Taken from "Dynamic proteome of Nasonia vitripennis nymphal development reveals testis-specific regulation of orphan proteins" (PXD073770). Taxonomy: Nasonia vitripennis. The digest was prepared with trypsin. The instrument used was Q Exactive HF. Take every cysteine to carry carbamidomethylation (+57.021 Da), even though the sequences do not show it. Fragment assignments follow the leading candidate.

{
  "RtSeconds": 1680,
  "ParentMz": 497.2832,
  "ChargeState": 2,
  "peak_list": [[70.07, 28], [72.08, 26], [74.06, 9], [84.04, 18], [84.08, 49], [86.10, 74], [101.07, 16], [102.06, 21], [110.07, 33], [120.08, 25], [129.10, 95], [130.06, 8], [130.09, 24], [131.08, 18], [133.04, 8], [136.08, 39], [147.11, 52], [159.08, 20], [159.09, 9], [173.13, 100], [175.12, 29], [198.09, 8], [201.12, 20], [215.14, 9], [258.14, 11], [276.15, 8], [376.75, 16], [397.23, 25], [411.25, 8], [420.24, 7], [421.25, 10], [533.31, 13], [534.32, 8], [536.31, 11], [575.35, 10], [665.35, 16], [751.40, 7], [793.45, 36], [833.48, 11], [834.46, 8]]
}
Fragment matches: imm. V 72.08; a1+ 74.06; imm. E-H2O 84.04; imm. K-NH3 84.08; imm. L/I 86.10; imm. E 102.06; imm. F 120.08; y1-H2O+ 129.10; y1-NH3+ 130.09; y1+ 147.11; a2+ 173.13; b2+ 201.12; y2-H2O+ 258.14; y2+ 276.15; y6++ 397.23; y4+ 536.31; y5+ 665.35; y6+ 793.45
Suggested sequence: TVKEFLEK (0.99)
Elemental formula: C46H76N10O14
Theoretical neutral mass: 992.5542 Da
Backbone bonds with an ion: 5 of 7
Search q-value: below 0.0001
Precursor neutral mass: 992.552 Da